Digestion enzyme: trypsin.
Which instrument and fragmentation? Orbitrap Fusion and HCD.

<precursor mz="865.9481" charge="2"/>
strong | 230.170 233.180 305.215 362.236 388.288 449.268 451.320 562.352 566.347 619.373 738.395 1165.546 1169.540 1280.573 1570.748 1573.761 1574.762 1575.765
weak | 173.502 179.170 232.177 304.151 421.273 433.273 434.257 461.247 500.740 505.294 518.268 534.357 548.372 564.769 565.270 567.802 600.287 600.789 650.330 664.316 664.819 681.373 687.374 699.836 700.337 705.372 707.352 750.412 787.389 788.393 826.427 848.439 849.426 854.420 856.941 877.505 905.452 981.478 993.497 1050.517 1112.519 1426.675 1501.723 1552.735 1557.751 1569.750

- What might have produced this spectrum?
  (+304.21)-GSLGMDQGDDK(+304.21) [99%]

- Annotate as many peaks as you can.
  y1 = 451.320, y2 = 566.347, y3 = 681.373, y4 = 738.395, y6 = 981.478, y7 = 1112.519, y8 = 1169.540, b1 = 362.236, b2 = 449.268, b3 = 562.352, b4 = 619.373, b5 = 750.412, b7 = 993.497, b8 = 1050.517, b9 = 1165.546, b10 = 1280.573, y5-H2O = 848.439, y5-NH3 = 849.426, a2 = 421.273, a3 = 534.357, parent-H2O²⁺ = 856.941, whole tag = 305.215

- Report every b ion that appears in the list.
  b1, b2, b3, b4, b5, b7, b8, b9 and b10.

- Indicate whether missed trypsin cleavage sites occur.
  It has none.

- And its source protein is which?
  Signal-induced proliferation-associated 1-like protein 1 (Sipa1l1, O35412), residues 396 to 406; number of other genes with the same peptide: 1.